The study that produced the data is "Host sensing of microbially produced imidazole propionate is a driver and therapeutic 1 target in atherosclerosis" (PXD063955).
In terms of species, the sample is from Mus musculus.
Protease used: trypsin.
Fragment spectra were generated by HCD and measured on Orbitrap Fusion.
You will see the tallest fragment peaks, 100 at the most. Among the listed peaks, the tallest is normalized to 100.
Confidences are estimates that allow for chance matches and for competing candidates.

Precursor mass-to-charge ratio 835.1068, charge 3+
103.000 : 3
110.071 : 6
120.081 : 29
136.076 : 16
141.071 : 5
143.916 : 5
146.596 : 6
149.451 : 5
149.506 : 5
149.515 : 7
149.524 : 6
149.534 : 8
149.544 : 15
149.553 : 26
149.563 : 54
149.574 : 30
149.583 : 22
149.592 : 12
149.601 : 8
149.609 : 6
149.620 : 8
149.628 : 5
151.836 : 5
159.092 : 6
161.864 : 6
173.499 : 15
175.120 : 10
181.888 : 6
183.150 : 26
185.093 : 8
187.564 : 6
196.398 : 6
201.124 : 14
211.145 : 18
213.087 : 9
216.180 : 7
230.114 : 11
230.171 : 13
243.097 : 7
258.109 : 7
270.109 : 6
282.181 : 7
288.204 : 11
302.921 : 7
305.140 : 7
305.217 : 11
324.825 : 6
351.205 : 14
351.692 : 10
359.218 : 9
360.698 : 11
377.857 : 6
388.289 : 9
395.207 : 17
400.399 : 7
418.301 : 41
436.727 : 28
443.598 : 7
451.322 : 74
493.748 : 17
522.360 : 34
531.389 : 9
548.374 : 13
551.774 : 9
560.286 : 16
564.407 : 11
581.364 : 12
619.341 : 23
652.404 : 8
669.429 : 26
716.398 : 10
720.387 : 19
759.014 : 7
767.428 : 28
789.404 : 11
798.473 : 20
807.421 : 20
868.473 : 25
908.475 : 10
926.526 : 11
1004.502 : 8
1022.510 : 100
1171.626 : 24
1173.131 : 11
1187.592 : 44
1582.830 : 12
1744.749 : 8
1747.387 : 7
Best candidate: [TMTpro]-IYADTFGDINYQEFAK[TMTpro] (prob. 0.99)
Chemical formula: C104[13C]14H173N21[15N]4O34
Precursor mass error: +2.3 ppm
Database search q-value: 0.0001
Source protein: 116 kDa U5 small nuclear ribonucleoprotein component (Eftud2, O08810)
Protein positions: 325-340
Organism: Mus musculus
Observed mass: 2502.299 Da
Labelled peaks:
y1 451.322
y2 522.360
y3 669.429
y4 798.473
y5 926.526
b1 418.301
b2 581.364
b3 652.404
b4 767.428
b5 868.473
b8 1187.592
imm. F 120.081
imm. Y 136.076
cleaved tag 305.217